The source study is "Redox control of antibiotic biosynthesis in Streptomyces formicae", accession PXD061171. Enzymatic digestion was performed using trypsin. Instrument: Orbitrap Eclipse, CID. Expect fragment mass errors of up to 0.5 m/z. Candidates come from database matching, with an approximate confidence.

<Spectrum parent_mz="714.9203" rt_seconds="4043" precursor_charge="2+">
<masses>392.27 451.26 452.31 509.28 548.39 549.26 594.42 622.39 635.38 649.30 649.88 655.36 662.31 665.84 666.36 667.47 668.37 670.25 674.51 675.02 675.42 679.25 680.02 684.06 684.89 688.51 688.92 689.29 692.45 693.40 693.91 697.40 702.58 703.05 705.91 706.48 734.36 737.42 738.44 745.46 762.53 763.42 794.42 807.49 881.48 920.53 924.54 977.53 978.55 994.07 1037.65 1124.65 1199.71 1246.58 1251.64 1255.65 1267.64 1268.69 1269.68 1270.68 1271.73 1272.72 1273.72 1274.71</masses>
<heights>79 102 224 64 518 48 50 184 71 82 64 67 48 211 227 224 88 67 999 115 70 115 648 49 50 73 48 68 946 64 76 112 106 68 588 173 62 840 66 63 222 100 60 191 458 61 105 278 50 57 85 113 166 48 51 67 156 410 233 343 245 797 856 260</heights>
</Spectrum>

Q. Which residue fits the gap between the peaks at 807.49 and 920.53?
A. The step is 113.04; leucine or isoleucine (L/I) has residue mass 113.08 and matches it.

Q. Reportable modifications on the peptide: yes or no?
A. Yes - a TMTpro tag on the N-terminus and a TMTpro tag on K8.

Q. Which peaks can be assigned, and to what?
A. 451.26 is y1 +K[+304.2071], 548.39 is y2 +P, 635.38 is y3 +S, 692.45 is y4 +G, 807.49 is y5 +D, 920.53 is y6 +L, 977.53 is y7 +G, 452.31 is b1 +[+304.2071]-F, 509.28 is b2 +G, 622.39 is b3 +L, 737.42 is b4 +D, 794.42 is b5 +G, 881.48 is b6 +S, 978.55 is b7 +P, 594.42 is a3, 705.91 is parent-18(2+), 549.26 is y2 iso1, 693.40 is y4 iso1, 738.44 is b4 iso1

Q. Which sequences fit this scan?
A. [+304.2071]-FGLDGSPK[+304.2071] (confidence 99%)